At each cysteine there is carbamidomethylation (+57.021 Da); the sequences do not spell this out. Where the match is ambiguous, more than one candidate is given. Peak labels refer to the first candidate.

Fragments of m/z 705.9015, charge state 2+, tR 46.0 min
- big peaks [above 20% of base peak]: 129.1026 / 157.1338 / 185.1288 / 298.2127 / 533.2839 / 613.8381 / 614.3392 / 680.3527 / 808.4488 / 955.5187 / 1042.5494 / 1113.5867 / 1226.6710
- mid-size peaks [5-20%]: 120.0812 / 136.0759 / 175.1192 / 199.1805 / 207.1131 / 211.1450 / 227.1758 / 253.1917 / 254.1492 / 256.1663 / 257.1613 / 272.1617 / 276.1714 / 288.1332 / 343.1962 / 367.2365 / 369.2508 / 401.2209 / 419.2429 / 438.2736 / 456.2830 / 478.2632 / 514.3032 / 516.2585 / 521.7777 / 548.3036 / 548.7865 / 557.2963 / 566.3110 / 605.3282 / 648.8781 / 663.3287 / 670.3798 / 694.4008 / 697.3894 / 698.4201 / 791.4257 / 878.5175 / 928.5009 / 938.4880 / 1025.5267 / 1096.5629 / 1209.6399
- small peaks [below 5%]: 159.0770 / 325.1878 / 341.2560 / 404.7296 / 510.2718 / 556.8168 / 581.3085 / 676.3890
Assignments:
imm(F)	120.0812
a2	157.1338
int AS	159.0770
b2	185.1288
int LL-CO	199.1805
int LL	227.1758
int LAS-H2O	254.1492
int LAS	272.1617
int FK	276.1714
b3	298.2127
a4	341.2560
b4	369.2508
y6^2+	404.7296
b5-H2O	438.2736
b5	456.2830
y7^2+	478.2632
int SFKF	510.2718
y4-NH3	516.2585
y8^2+	521.7777
y4	533.2839
int FPFR	548.3036
y9-NH3^2+	548.7865
y9^2+	557.2963
y10-NH3^2+	605.3282
y10^2+	613.8381
y10^2+ isotope	614.3392
y5-NH3	663.3287
y11^2+	670.3798
y5	680.3527
precursor-NH3^2+	697.3894
y6-NH3	791.4257
y6	808.4488
b8	878.5175
y7-NH3	938.4880
y7	955.5187
y8-NH3	1025.5267
y8	1042.5494
y9-NH3	1096.5629
y9	1113.5867
y10-NH3	1209.6399
y10	1226.6710
Assignment: ALLASFKFPFRN 99%
Monoisotopic mass: 1409.7820 Da
Error: +4.6 ppm
Matched intensity: 82%
Bond coverage: 8 of 11
Order not shown by the fragments: P9-N12

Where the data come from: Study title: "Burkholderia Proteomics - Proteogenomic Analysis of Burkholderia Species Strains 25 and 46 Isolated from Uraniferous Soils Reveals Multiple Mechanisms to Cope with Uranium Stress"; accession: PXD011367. The sample was sourced from Burkholderia sp. H5.7(2011). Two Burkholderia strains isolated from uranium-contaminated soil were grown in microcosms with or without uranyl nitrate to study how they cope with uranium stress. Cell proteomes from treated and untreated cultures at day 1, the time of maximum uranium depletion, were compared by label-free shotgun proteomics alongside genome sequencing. Recorded for this sample: strain: SRS-46; genome: SAMN08567954; material: cells; treatment: untreated (no uranium); dose: 0 µM uranium; time: 1 day; medium: 4 M medium with 0.04% yeast extract. Digested with trypsin. The instrument in this experiment was Q Exactive.